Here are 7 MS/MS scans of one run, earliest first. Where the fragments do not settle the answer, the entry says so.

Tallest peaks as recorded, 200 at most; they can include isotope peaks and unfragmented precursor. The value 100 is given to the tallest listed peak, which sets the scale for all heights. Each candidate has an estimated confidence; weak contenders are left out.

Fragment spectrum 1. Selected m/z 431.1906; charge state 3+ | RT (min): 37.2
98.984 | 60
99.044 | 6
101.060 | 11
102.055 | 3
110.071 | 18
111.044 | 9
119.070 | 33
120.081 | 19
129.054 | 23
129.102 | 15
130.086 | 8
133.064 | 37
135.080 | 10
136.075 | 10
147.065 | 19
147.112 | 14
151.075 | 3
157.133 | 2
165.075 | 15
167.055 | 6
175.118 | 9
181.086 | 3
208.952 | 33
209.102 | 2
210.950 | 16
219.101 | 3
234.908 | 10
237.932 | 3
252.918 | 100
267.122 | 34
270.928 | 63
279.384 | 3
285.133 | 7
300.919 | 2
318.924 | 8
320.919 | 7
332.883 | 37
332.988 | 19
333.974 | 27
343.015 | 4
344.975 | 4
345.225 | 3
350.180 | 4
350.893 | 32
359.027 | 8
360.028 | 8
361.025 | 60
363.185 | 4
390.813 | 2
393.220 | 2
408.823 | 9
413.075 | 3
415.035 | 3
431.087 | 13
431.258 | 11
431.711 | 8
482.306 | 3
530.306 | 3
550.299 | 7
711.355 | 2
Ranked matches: no peptide assigned

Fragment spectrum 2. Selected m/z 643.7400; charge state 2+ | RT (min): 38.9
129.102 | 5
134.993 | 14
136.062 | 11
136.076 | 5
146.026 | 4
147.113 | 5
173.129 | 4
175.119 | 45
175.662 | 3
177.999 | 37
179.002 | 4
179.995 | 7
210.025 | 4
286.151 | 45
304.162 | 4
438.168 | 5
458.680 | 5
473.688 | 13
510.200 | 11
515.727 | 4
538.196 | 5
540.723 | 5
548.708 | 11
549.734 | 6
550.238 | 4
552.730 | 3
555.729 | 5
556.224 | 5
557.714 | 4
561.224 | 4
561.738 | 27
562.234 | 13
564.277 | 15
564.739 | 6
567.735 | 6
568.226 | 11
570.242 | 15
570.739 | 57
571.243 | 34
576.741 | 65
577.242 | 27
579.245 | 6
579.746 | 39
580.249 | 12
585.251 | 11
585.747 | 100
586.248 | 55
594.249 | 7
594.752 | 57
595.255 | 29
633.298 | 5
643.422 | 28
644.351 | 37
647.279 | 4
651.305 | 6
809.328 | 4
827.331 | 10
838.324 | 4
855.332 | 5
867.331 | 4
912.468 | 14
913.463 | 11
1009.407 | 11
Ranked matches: no reliable match

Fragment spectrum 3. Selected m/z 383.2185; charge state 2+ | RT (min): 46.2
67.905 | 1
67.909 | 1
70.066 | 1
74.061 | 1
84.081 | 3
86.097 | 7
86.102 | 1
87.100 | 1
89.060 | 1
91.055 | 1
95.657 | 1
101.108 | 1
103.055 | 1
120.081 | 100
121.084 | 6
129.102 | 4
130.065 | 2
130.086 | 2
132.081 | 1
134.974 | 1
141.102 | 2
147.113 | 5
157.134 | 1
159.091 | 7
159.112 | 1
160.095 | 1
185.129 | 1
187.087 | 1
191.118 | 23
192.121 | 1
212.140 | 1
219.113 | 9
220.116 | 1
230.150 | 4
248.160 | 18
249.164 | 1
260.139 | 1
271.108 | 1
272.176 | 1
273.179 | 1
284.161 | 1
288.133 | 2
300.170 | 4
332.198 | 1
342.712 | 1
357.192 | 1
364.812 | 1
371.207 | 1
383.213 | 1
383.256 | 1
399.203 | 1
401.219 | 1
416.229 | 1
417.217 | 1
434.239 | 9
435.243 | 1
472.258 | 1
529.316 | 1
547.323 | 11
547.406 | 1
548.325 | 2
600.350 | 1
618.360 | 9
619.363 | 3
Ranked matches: {"FAKNGTK": "possible"}
Annotated peaks:
74.061 imm T
84.081 imm K-NH3
101.108 imm K
120.081 imm F
121.084 imm F isotope
129.102 y1-H2O
130.086 y1-NH3
147.113 y1
191.118 a2
192.121 a2 isotope
219.113 b2
220.116 b2 isotope
230.150 y2-H2O
248.160 y2
249.164 y2 isotope
383.213 parent^2+
401.219 y4-H2O
547.323 y5
548.325 y5 isotope
600.350 y6-H2O
618.360 y6
619.363 y6 isotope

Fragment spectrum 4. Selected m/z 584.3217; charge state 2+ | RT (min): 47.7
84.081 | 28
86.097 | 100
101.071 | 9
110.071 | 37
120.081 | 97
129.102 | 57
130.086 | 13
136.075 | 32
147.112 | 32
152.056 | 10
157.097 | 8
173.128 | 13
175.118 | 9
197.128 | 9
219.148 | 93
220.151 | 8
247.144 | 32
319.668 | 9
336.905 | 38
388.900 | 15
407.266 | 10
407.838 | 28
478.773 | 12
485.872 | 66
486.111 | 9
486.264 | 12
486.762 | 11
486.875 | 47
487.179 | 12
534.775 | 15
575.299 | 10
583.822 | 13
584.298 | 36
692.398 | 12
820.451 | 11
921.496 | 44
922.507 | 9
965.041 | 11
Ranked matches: {"FVTQGEVLFK": "probable"}
Chemical formula: C56H86N12O15
Annotated peaks:
84.081 imm K-NH3
86.097 imm L/I
101.071 imm Q
120.081 imm F
129.102 y1-H2O
130.086 y1-NH3
147.112 y1
219.148 a2
220.151 a2 isotope
247.144 b2
407.266 y3
692.398 y6
820.451 y7
921.496 y8
922.507 y8 isotope

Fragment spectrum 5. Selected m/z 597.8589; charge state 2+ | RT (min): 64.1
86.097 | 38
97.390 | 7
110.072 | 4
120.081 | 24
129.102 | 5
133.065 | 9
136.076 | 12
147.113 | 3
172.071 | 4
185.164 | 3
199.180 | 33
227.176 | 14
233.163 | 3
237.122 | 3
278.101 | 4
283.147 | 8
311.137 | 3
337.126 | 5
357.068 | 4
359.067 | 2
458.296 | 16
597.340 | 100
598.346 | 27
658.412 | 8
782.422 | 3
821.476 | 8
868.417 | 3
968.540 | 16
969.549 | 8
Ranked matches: {"LIFYSLPTIK": "probable"}
Chemical formula: C60H95N11O14
Annotated peaks:
86.097 imm L/I
120.081 imm F
129.102 y1-H2O
136.076 imm Y
147.113 y1
199.180 a2
227.176 b2
311.137 internal FY
458.296 y4
658.412 y6
821.476 y7
968.540 y8
969.549 y8 isotope

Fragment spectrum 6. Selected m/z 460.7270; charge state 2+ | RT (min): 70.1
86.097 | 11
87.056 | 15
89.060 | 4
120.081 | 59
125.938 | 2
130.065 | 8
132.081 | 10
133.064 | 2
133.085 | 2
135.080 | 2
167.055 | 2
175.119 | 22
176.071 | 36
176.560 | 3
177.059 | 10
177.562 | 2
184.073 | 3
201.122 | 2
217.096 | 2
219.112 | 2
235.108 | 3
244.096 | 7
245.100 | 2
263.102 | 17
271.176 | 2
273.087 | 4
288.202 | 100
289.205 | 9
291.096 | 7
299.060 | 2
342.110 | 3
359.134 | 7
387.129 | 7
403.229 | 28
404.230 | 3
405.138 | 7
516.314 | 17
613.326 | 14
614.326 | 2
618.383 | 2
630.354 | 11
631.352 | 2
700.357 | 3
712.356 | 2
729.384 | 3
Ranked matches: not identified

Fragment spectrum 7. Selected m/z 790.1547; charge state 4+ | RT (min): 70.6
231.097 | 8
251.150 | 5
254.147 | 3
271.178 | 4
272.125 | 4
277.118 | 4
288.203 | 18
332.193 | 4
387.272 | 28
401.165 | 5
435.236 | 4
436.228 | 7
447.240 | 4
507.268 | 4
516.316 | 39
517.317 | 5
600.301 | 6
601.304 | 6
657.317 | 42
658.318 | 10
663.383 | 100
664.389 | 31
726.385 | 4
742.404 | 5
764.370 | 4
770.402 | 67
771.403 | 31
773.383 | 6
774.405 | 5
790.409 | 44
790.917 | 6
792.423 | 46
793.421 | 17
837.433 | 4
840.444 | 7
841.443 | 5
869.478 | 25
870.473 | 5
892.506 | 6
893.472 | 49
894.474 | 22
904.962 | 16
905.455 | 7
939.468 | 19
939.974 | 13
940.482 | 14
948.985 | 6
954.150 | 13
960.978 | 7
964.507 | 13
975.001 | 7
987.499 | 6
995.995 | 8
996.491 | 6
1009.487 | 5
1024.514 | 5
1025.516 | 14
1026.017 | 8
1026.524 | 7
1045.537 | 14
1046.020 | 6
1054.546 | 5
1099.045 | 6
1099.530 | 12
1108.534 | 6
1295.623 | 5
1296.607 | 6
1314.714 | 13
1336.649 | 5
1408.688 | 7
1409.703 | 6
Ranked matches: no confident match

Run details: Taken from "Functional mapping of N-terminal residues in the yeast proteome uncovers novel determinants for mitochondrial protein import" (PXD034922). The biological source of the sample is Saccharomyces cerevisiae. The sample: strain: BY4741; material: cells; genotype: ARD1-protein A tagged; treatment: bait Ard1p (NatA); extract: IgG affinity purification of translating ribosomes (sel-TRAP). The proteins were cleaved with trypsin. Mass spectrometer: Q Exactive. Fragmentation method: HCD.